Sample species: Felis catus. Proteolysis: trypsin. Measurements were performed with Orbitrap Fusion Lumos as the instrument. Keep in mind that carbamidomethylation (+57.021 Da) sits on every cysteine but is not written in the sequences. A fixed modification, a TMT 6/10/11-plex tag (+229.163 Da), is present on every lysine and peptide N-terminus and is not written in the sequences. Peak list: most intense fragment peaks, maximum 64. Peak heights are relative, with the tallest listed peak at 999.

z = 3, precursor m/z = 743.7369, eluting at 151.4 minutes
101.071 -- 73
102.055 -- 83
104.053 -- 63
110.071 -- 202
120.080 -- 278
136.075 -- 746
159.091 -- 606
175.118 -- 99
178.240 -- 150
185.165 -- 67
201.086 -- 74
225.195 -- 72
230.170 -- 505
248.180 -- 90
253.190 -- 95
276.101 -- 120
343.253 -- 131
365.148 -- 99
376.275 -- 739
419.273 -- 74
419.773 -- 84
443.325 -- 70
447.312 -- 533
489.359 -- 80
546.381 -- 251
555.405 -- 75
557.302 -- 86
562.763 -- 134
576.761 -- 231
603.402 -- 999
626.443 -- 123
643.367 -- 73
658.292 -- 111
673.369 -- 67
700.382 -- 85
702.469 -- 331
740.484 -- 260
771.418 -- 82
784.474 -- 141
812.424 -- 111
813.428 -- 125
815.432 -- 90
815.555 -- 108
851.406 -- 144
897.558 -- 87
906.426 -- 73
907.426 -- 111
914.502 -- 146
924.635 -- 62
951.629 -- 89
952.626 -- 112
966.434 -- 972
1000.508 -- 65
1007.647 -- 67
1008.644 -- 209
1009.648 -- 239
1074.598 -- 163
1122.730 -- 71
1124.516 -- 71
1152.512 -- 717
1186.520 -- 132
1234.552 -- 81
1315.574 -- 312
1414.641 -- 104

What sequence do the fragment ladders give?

The precursor, m/z 743.7369 with charge state 3+, has neutral mass 2228.189 Da.

y series, reading in from the C-terminus, initial value water plus a proton (19.018):
y1 376.275: +357.257 = K(+229.16)
y2 447.312: +71.037 = A
y3 546.381: +99.069 = V
y4 603.402: +57.021 = G
y5 702.469: +99.067 = V
y6 815.555: +113.086 = L/I
Going from the last y ion to the whole peptide (MH+): 1413.64 = a gap, left open

The b series is read from the N-terminus and starts from a proton (1.007):
b ion 851.406: +850.399 = a gap, left open
b ion 966.434: +115.028 = D
b ion 1152.512: +186.078 = W
b ion 1315.574: +163.062 = Y
b ion 1414.641: +99.067 = V

Together the steps give <850.399>DWYVLVGVAK, with each open stretch written as its mass. Leu and Ile weigh the same, so both are written L.

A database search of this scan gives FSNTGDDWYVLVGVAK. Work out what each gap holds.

850.399 = (tmt)-FSNTGD (calculated 850.402)
Its calculated mass is 2228.188 Da, and the precursor gives 2228.189.

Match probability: 0.99
Interpreted peaks: 120.080 imm. F, 136.075 imm. Y, 159.091 imm. W, 230.170 intact tag, 376.275 y1, 447.312 y2, 546.381 y3, 603.402 y4, 702.469 y5, 815.555 y6, 851.406 b6, 966.434 b7, 1124.516 a8, 1152.512 b8, 1315.574 b9, 1414.641 b10